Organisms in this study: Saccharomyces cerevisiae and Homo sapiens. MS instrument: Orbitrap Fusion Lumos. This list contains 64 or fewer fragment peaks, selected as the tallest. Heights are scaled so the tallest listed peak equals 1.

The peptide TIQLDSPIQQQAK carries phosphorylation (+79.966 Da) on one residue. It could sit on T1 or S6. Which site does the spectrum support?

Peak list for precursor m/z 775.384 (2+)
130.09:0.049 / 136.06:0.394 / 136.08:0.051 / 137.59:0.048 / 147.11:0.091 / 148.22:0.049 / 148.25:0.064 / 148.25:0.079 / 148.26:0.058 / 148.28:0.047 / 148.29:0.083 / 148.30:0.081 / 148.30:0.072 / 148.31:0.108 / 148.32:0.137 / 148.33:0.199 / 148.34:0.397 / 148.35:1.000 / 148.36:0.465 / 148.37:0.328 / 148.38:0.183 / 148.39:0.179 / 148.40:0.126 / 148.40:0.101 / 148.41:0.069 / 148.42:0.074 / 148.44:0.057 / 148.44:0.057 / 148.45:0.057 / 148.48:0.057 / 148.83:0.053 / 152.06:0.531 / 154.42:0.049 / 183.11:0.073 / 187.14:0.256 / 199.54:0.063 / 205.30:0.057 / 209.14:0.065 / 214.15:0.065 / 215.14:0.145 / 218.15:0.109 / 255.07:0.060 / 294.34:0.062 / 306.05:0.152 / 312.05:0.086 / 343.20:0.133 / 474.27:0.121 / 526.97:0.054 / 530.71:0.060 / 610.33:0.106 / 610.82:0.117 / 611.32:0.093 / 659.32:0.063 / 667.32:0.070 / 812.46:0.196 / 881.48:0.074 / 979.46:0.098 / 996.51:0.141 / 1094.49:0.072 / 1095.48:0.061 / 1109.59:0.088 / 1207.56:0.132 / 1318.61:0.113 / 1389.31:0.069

The modified site is S6, giving TIQLDS[Phospho]PIQQQAK. Judged by b2 at 215.14, b3 at 343.20 and y10 at 1207.56, the fit is to S6 and not to T1.

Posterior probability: 0.99
Explained peaks:
130.09,y1-NH3
147.11,y1
187.14,a2
215.14,b2
218.15,y2
343.20,b3
474.27,y4
659.32,y11-H2O++
812.46,y7
881.48,y8-H3PO4
979.46,y8
996.51,y9-H3PO4
1094.49,y9
1095.48,y9 iso1
1109.59,y10-H3PO4
1207.56,y10
1318.61,y11-NH3